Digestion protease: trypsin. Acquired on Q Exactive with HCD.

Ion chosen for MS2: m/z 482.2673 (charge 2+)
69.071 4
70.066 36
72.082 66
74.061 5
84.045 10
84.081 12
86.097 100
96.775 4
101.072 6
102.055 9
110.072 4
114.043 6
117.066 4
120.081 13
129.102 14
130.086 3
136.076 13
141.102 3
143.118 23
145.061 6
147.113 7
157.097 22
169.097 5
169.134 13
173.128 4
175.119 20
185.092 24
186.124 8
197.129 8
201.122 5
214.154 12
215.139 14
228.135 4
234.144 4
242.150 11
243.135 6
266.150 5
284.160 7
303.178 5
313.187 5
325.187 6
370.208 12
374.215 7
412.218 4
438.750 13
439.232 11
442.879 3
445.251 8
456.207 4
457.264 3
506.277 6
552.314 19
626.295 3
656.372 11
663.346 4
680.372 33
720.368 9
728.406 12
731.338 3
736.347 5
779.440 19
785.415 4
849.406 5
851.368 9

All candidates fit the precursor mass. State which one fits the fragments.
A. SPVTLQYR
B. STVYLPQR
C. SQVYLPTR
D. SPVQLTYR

It is D, SPVQLTYR. Matched b and y ion counts: 6 for A, 3 for B, 3 for C and 9 for D.

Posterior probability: 0.99
Peak assignments:
70.07 → immonium P
72.08 → immonium V
74.06 → immonium T
84.05 → immonium Q-NH3
86.10 → immonium L/I
101.07 → immonium Q
136.08 → immonium Y
157.10 → a(2)
169.13 → int(PV-CO)
175.12 → y(1)
185.09 → b(2)
197.13 → int(PV)
214.15 → int(QL-CO)
215.14 → int(LT)
228.14 → int(VQ)
242.15 → int(QL)
266.15 → b(3)-H2O
284.16 → b(3)
325.19 → int(PVQ)
412.22 → b(4)
438.75 → y(7)^2+
439.23 → y(3)
552.31 → y(4)
663.35 → y(5)-NH3
680.37 → y(5)
779.44 → y(6)